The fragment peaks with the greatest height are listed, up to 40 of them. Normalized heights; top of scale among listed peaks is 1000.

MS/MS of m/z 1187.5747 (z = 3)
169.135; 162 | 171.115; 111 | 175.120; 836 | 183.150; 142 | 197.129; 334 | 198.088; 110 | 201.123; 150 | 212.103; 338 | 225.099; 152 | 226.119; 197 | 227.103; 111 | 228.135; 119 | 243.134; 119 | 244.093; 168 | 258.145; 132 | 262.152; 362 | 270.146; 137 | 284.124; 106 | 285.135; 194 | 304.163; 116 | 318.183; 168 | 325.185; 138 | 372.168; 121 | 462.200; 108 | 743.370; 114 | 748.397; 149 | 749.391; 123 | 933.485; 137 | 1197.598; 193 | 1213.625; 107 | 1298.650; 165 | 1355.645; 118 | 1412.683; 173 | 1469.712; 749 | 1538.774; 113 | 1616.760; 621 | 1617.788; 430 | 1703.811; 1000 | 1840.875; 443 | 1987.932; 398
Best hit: KLAEHC(+57.02)SGLQGFLIFRSFGGGTGSGFTSLLMER
How sure: highly likely
PTMs: carbamidomethylation on C6
Formula: C158H246N44O46S2
Precursor error: -19.1 ppm
Matched intensity: 47%
Backbone bonds with an ion: 9 of 32
From protein: Tubulin alpha chain (TUBAL3, A0ABI7XU03)
Protein positions: 91-123
Order taken from the database: K1-R16, G23-T27, S28-M31
Explained peaks:
| m/z | ion |
|---|---|
| 171.115 | int. GL |
| 175.120 | y1 |
| 201.123 | int. SL |
| 258.145 | int. SGL |
| 304.163 | y2 |
| 318.183 | int. GFL |
| 748.397 | y6 |
| 1197.598 | y11 |
| 1298.650 | y12 |
| 1412.683 | y14 |
| 1469.712 | y15 |
| 1616.760 | y16 |
| 1703.811 | y17 |

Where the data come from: Sampled organism(s): Felis catus. Experimental condition: material: brain tissue; health: healthy. Cleaved with trypsin. Measured on Q Exactive HF (HCD).